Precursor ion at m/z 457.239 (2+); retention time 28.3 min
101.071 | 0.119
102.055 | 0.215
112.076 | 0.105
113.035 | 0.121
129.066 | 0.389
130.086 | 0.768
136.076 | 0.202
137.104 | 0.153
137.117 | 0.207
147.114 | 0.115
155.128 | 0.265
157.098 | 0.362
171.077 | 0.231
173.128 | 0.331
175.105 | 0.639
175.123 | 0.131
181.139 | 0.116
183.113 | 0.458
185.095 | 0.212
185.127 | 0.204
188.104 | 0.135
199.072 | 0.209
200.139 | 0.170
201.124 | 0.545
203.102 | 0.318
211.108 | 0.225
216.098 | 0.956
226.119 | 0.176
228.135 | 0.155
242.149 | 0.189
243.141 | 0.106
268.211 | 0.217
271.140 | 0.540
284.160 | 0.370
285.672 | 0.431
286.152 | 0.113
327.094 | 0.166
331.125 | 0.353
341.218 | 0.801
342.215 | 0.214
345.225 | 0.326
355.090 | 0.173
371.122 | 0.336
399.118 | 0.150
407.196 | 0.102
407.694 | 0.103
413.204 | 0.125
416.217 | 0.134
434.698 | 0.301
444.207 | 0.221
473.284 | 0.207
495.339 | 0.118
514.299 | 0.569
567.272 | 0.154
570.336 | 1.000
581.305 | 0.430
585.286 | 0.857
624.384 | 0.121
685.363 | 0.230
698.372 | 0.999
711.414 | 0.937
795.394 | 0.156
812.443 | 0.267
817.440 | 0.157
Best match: TNLEDVGR(+10)
Assignment confidence: 85%
Modified residues: a heavy SILAC label on R8 | Molecular formula: C30[13C]6H62N8[15N]4O15 | Intensity explained: 24% | Bonds covered: 5 of 7 | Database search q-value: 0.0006 | From protein: Elongation factor Ts, mitochondrial (TSFM, P43897)
Fragment annotation: 102.055 -> imm E, 185.127 -> y1+, 188.104 -> a2+, 199.072 -> b2-NH3+, 216.098 -> b2+, 242.149 -> y2+, 341.218 -> y3+, 567.272 -> y5-H2O+, 585.286 -> y5+, 698.372 -> y6+, 795.394 -> y7-NH3+

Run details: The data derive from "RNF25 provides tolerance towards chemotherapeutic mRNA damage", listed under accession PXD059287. The biological material was derived from Homo sapiens. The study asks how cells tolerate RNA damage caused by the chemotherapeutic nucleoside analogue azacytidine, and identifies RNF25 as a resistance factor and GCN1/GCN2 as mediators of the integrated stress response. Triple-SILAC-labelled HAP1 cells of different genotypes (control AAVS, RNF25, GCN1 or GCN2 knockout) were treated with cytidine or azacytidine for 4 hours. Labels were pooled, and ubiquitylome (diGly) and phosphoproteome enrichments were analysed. Recorded for this sample: strain: HAP1; material: cells; dose: 5 µM; time: 4 hours; extract: diGly (ubiquitin remnant) peptide enrichment. The proteins were cleaved with trypsin. Instrument = Q Exactive Plus; fragmentation = HCD.